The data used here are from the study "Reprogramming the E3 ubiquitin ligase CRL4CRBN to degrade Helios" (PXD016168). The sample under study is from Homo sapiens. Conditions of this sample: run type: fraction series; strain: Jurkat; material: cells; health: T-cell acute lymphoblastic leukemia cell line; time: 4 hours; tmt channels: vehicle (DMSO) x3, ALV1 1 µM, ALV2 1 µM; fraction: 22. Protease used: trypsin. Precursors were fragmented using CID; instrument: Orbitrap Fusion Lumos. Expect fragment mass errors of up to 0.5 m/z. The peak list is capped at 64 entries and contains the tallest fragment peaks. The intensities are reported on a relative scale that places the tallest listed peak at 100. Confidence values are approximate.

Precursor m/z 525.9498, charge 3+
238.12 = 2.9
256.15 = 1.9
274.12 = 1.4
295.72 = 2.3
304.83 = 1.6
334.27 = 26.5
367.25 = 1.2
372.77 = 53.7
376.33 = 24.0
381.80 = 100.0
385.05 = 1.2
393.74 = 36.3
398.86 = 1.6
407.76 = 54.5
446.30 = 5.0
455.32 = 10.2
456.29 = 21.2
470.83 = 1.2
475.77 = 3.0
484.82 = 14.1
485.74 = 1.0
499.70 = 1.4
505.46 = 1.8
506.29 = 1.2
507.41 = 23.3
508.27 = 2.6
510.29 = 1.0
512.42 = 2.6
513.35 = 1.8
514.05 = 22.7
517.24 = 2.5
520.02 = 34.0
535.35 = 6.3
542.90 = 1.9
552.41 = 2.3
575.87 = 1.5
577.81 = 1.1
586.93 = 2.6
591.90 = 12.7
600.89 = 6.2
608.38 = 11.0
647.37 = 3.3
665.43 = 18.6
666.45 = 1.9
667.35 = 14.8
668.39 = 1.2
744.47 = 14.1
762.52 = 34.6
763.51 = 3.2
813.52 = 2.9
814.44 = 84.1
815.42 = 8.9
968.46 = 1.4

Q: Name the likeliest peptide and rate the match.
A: (tmt)-HGQDFPGTMK(tmt), probability 99%

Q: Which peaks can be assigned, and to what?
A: 334.27: b4++; 372.77: y5-H2O++; 376.33: y1; 381.80: y5++; 407.76: b5++; 446.30: y6-H2O++; 455.32: y6++; 456.29: b6++; 475.77: b7-H2O++; 484.82: b7++; 507.41: y2; 508.27: y2 13C; 520.02: parent-H2O+++; 552.41: b3; 591.90: b9-H2O++; 600.89: b9++; 608.38: y3; 647.37: y4-H2O; 665.43: y4; 666.45: y4 13C; 667.35: b4; 668.39: b4 13C; 744.47: y5-H2O; 762.52: y5; 763.51: y5 13C; 814.44: b5; 815.42: b5 13C; 968.46: b7

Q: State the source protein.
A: Proto-oncogene vav (VAV1, P15498), residues 567 to 576.